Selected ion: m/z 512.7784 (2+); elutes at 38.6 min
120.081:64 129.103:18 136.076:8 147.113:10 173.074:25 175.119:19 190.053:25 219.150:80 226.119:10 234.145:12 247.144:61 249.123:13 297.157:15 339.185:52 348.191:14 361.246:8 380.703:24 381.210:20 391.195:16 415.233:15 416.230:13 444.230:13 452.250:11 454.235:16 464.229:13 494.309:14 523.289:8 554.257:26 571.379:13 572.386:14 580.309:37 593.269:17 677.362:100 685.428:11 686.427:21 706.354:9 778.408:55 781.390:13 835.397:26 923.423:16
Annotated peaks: y1 +K 147.113, y2 +S 234.145, y3 +F 381.210, y4 +A 452.250, y5 +A 523.289, y6 +G 580.309, y7 +P 677.362, y7^2+ 339.185, y8 +T 778.408, b2 +VF 247.144, b3 +T 348.191, y1-18 129.103, y8-18^2+ 380.703, y9-18^2+ 454.235, a2 219.150, internal PGA 226.119, internal FT 249.123, internal PGAA 297.157, immonium F 120.081
Rank 1: VFTPGAAFSK
Confidence: confident, 99%
Other contenders: none
Chemical formula: C49H73N11O13
Calculated mass: 1023.5389 Da
Precursor mass error: +3.2 ppm
Intensity explained: 65%
Bond coverage: 8 of 9
Protein match: Saccharopine dehydrogenase-like oxidoreductase (SCCPDH, Q8NBX0)
Location: 398-407
Organism: Homo sapiens
Residues whose order the peaks leave open: V1-F2

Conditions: In terms of species, the sample is from Homo sapiens. Ion dissociation was performed by HCD.